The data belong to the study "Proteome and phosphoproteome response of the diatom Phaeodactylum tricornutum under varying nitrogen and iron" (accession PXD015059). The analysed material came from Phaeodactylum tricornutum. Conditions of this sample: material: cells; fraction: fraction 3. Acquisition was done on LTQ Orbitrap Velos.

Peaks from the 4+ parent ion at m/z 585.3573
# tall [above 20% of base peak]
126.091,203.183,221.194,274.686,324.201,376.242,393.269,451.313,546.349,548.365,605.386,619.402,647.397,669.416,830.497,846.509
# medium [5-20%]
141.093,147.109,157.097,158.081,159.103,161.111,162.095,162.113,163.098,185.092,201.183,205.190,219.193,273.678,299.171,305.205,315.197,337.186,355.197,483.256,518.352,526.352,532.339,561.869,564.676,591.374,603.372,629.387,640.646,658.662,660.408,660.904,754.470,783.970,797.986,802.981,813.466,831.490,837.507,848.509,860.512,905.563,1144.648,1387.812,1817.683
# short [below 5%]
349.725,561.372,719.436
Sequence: [iTRAQ8plex]-PS[Phospho]K[iTRAQ8plex]QSAK[iTRAQ8plex]APK[iTRAQ8plex]
ID confidence: 0.65
Next best: [iTRAQ8plex]-PSK[iTRAQ8plex]QS[Phospho]AK[iTRAQ8plex]APK[iTRAQ8plex] 0.25
Neutral mass: 2337.400 Da
Fragment matches, assuming the first:
| m/z | ion |
|---|---|
| 451.31 | y1 +K[iTRAQ8plex] |
| 548.37 | y2 +P |
| 274.69 | y2++ |
| 619.40 | y3 +A |
| 526.35 | y4++ +K[iTRAQ8plex] |
| 561.87 | y5++ +A |
| 605.39 | y6++ +S |
| 669.42 | y7++ +Q |
| 660.41 | y7-H2O++ |
| 660.90 | y7-NH3++ |
| 591.37 | int SAK[iTRAQ8plex] |
| 719.44 | int K[iTRAQ8plex]QSA |
| 305.21 | tag ion |